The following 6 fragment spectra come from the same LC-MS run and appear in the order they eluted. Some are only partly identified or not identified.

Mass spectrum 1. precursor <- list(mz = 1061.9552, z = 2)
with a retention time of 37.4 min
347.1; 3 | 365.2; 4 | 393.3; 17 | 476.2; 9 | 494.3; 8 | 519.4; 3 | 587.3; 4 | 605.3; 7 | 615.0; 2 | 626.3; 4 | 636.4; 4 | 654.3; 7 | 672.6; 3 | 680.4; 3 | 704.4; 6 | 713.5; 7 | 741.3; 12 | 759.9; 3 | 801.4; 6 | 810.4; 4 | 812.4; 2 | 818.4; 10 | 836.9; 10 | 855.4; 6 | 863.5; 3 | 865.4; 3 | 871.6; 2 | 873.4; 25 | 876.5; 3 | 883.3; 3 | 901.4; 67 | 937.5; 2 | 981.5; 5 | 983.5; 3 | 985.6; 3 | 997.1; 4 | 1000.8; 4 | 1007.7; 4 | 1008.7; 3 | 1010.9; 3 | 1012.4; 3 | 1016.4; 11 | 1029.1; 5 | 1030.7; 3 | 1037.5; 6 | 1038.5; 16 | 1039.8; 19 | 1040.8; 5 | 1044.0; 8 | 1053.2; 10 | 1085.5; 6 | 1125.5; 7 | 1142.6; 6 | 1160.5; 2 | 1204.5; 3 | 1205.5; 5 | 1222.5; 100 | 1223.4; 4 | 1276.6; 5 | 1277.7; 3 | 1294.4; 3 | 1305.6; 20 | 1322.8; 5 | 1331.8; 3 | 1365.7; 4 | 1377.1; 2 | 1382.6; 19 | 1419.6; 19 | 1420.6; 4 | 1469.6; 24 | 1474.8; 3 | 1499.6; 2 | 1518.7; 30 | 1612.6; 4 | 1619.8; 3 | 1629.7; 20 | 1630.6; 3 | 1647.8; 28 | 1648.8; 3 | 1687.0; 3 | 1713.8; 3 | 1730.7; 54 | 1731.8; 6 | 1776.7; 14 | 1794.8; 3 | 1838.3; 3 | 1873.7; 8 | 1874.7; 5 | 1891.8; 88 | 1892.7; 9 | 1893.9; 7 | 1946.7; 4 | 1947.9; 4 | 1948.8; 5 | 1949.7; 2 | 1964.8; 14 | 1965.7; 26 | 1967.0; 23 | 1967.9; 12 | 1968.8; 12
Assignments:
mz,ion
347.1,y3
365.2,a1
393.3,b1
476.2,y4
494.3,b2
587.3,y5-H2O
605.3,y5
626.3,a3
636.4,b3-H2O
654.3,b3
704.4,y6
713.5,a4
741.3,b4
801.4,y7-NH3
818.4,y7
873.4,a5
883.3,b5-H2O
901.4,b5
981.5,y8
1038.5,y9
1053.2,p-H2O^2+
1085.5,b7
1125.5,y10
1142.6,b8
1204.5,y11-H2O
1205.5,y11-NH3
1222.5,y11
1223.4,y11 isotope
1305.6,b9
1365.7,y12-NH3
1382.6,y12
1419.6,b10
1420.6,b10 isotope
1469.6,y13
1518.7,b11
1612.6,y14-NH3
1629.7,y14
1647.8,b12
1648.8,b12 isotope
1713.8,y15-NH3
1730.7,y15
1731.8,y15 isotope
1776.7,b13
1891.8,b14
1892.7,b14 isotope
1948.8,b15
1949.7,b15 isotope
Shortlist:
1) [+229.1629]-YTC[+57.0215]SC[+57.0215]PSGYNVEEN[+0.9840]GR (prob. 0.99)
Chemical formula: C84[13C]4H132N23[15N]O33S2
Matched intensity: 72%

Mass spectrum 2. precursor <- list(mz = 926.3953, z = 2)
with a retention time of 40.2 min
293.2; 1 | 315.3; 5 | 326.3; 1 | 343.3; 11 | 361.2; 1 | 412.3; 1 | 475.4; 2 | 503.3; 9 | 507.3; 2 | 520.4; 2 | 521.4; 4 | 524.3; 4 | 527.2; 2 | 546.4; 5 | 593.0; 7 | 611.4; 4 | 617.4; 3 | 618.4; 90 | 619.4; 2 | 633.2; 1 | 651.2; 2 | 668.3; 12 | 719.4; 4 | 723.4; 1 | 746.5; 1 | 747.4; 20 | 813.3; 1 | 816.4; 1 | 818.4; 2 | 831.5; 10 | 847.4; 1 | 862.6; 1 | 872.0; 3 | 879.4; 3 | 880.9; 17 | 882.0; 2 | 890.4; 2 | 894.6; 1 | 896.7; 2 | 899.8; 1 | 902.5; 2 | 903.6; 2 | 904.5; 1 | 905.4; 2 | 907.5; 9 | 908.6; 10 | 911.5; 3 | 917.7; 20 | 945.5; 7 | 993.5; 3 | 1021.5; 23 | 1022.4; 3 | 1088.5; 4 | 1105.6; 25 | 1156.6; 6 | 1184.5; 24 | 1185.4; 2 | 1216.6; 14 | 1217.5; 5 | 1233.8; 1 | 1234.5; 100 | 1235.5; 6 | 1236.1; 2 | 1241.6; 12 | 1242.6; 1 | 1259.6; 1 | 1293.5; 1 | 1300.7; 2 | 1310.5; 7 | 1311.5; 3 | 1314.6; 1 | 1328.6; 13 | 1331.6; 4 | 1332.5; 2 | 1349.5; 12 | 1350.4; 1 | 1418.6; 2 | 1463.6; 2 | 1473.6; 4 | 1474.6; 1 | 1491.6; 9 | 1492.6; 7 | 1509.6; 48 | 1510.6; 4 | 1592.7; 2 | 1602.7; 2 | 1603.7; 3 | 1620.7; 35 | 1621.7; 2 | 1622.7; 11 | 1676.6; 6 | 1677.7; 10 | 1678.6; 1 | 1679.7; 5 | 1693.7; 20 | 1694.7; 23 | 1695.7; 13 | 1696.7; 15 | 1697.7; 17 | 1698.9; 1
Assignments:
mz,ion
315.3,a1
343.3,b1
361.2,y3
475.4,a2
503.3,b2
524.3,y4
611.4,y5
618.4,b3
619.4,b3 isotope
651.2,y6-NH3
668.3,y6
719.4,a4
747.4,b4
831.5,y7
879.4,a5
890.4,b5-NH3
907.5,b5
917.7,p-H2O^2+
945.5,y8
993.5,a6
1021.5,b6
1022.4,b6 isotope
1088.5,y9-NH3
1105.6,y9
1156.6,a7
1184.5,b7
1185.4,b7 isotope
1216.6,y10-H2O
1234.5,y10
1235.5,y10 isotope
1241.6,b8
1242.6,b8 isotope
1310.5,b9-H2O
1328.6,b9
1331.6,y11-H2O
1349.5,y11
1350.4,y11 isotope
1463.6,a10
1473.6,b10-H2O
1491.6,b10
1509.6,y12
1510.6,y12 isotope
1592.7,a11
1602.7,b11-H2O
1603.7,b11-NH3
1620.7,b11
1621.7,b11 isotope
1677.7,b12
1678.6,b12 isotope
Shortlist:
1) [+229.1629]-IC[+57.0215]DEC[+57.0215]NYGSYQ[+0.9840]GR (prob. 0.99)
Chemical formula: C73[13C]4H115N20[15N]O28S2
Matched intensity: 73%

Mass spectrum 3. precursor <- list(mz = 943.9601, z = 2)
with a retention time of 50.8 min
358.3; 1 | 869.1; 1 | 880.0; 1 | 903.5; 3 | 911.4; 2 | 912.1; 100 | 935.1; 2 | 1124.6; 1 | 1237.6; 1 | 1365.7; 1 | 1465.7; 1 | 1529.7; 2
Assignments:
mz,ion
358.3,b1
Shortlist:
1) [+229.1629]-QFC[+57.0215]STQAALQAM[+15.9949]ER picked at isotope +1 (prob. 0.35)
2) [+229.1629]-QFC[+57.0215]STQ[+0.9840]AALQAM[+15.9949]ER (prob. 0.20)
3) something else (prob. 0.45)
Deamidation and a 13C precursor both add about 1 Da.

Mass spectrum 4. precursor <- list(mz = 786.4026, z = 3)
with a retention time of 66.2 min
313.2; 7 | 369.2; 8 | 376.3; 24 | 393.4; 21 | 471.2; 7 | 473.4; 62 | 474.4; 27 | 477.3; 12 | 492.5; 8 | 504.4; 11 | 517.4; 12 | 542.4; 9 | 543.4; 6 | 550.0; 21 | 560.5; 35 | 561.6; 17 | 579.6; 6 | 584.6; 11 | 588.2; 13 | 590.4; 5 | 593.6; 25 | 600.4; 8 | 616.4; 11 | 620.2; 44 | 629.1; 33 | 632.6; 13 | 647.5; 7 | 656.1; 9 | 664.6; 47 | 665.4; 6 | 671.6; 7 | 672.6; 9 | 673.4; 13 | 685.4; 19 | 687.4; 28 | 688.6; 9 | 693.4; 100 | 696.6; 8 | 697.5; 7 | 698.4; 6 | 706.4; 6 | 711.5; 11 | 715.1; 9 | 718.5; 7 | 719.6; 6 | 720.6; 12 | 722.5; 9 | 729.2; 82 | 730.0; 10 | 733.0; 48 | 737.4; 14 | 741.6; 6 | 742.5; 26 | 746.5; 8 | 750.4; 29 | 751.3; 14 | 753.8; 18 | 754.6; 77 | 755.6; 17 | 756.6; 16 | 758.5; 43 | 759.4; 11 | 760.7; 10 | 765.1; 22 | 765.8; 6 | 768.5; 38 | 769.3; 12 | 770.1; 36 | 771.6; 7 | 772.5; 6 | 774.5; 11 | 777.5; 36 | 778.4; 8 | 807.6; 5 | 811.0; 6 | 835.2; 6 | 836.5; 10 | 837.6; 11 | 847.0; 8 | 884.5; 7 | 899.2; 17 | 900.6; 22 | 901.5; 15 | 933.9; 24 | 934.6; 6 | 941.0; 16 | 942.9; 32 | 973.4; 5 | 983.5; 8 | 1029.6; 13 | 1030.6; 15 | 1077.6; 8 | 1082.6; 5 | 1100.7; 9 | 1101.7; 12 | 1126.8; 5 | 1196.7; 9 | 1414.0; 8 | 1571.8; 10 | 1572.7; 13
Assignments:
mz,ion
369.2,b4^2+
376.3,y1
393.4,y5^2+
471.2,b2
473.4,y2
474.4,y2 isotope
492.5,b6^2+
550.0,b7^2+
560.5,y3
561.6,y3 isotope
593.6,b8^2+
600.4,b3
629.1,b9^2+
664.6,b10^2+
687.4,y11^2+
729.2,b11^2+
737.4,b4
768.5,y5-NH3
777.5,b12-H2O^2+
835.2,b13^2+
836.5,b5
899.2,b14^2+
900.6,y6
901.5,y6 isotope
942.9,b15^2+
983.5,b6
1029.6,y7
1082.6,y8-H2O
1100.7,y8
1571.8,b12
Shortlist:
1) [+229.1629]-QLEHVM[+15.9949]DSAAEDPQSPK[+229.1629] picked at isotope +1 (prob. 0.99)
Chemical formula: C94[13C]8H164N24[15N]2O35S
Matched intensity: 40%

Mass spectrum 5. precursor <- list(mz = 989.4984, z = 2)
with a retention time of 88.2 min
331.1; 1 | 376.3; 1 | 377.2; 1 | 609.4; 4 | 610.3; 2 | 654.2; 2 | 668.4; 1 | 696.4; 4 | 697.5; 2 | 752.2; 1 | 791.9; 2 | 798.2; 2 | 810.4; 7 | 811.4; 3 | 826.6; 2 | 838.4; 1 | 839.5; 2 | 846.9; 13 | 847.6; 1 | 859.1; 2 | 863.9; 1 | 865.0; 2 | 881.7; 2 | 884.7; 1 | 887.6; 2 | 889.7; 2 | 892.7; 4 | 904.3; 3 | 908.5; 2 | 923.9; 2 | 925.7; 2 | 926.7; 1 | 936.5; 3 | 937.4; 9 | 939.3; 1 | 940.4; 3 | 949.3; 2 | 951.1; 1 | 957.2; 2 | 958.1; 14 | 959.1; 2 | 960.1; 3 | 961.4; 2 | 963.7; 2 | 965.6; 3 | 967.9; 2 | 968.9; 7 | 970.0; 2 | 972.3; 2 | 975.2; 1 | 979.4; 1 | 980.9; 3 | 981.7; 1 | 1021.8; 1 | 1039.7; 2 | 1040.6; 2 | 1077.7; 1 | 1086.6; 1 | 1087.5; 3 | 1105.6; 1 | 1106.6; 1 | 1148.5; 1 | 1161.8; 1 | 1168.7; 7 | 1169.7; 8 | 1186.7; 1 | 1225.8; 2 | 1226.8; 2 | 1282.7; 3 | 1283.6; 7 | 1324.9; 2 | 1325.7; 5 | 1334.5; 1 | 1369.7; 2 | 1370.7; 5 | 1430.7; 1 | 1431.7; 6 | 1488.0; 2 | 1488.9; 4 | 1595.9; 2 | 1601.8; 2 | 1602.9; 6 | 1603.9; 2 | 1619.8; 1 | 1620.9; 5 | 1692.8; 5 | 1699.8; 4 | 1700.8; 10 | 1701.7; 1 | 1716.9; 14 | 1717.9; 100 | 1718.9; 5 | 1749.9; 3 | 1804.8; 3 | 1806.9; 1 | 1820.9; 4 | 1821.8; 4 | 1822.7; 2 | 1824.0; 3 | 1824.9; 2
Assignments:
mz,ion
609.4,b4
696.4,b5
697.5,b5 isotope
810.4,y7
811.4,y7 isotope
846.9,y15^2+
1039.7,b8
1168.7,b9
1282.7,y11
1324.9,b11
1699.8,b14-NH3
1716.9,b14
Shortlist:
1) [+229.1629]-GPPQSPVFEGVYNN[+0.9840]SR (prob. 0.80)
2) [+229.1629]-GPPQSPVFEGVYN[+0.9840]NSR (prob. 0.15)
Localization is not certain.

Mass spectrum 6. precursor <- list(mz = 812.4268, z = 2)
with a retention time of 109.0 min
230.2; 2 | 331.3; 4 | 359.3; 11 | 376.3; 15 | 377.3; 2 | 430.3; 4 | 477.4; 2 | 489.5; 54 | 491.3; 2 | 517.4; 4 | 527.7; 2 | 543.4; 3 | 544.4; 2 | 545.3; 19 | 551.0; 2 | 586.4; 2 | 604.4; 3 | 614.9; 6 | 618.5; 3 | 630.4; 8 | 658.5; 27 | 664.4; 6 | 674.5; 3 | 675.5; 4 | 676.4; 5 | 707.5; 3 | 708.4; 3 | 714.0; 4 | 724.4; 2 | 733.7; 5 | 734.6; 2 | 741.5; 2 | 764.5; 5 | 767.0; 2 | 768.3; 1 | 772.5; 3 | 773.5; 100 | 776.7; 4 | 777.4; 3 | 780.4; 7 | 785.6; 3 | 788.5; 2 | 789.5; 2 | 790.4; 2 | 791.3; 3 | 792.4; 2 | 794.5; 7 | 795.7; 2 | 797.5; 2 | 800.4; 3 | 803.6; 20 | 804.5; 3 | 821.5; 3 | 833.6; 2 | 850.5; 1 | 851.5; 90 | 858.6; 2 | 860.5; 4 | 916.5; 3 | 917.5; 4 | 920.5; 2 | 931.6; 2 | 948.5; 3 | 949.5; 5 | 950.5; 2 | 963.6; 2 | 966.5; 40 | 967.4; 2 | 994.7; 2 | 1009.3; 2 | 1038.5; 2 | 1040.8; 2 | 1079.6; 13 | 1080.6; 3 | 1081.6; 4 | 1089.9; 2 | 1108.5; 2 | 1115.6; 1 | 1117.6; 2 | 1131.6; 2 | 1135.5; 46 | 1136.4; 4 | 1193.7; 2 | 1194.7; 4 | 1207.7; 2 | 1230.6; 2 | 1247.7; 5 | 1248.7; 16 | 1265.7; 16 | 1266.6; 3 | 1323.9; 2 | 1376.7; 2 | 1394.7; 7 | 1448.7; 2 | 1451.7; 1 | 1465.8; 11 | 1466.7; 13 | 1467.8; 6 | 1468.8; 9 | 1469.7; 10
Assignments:
mz,ion
331.3,a1
359.3,b1
376.3,y1
377.3,y1 isotope
489.5,y2
517.4,a2
545.3,b2
604.4,y3
630.4,a3
658.5,b3
764.5,y4
773.5,b4
803.6,p-H2O^2+
833.6,y5-H2O
851.5,y5
860.5,b5
948.5,y6-H2O
949.5,y6-NH3
950.5,y6-NH3 isotope
966.5,y6
967.4,y6 isotope
1079.6,y7
1080.6,y7 isotope
1135.5,b7
1136.4,b7 isotope
1247.7,y8-H2O
1248.7,b8
1265.7,y8
1266.6,y8 isotope
Shortlist:
1) [+229.1629]-EWLN[+0.9840]SC[+57.0215]DLK[+229.1629] (prob. 0.99)
Chemical formula: C66[13C]8H116N14[15N]2O22S
Matched intensity: 70%

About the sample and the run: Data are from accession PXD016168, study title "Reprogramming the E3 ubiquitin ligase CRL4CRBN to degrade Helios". The sample material stems from Homo sapiens. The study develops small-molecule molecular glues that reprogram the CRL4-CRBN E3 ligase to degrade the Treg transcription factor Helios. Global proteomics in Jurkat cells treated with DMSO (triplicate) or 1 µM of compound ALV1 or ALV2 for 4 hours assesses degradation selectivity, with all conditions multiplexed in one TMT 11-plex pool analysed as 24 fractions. Sample conditions: run type: fraction series; strain: Jurkat; material: cells; health: T-cell acute lymphoblastic leukemia cell line; time: 4 hours; tmt channels: vehicle (DMSO) x3, ALV1 1 µM, ALV2 1 µM; fraction: 24. The digest was prepared with trypsin. Instrument = Orbitrap Fusion Lumos; fragmentation = CID. MS2 resolution: low (0.5 m/z tolerance).